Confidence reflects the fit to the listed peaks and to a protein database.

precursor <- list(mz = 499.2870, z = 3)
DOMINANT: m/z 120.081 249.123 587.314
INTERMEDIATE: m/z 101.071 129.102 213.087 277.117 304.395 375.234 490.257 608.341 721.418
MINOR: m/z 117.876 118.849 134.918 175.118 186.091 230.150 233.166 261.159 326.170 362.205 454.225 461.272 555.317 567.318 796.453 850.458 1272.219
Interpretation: TKLPDLQIPDVTR
Assignment confidence: 99%
Also possible: none in contention
Formula: C66H114N18O21
Mass error: -0.9 ppm
Bonds covered: 7 of 12
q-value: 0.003
Stretches of unproven order: T1-K2, L3-D5, L6-Q7, V11-T12
Peak labels: 101.071 is imm. Q, 175.118 is y1, 230.150 is b2, 326.170 is LPD internal, 375.234 is y3, 490.257 is y4, 555.317 is b5, 587.314 is y5, 796.453 is b7

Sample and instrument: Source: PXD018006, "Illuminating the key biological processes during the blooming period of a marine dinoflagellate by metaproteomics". Sample origin: Prorocentrum donghaiense. Conditions of this sample: material: cells (field phytoplankton); setting: coastal sea, dinoflagellate bloom area; extract: tryptic peptides, high-pH reversed-phase fraction. The digesting enzyme was trypsin. Recorded with HCD fragmentation (instrument: Q Exactive HF).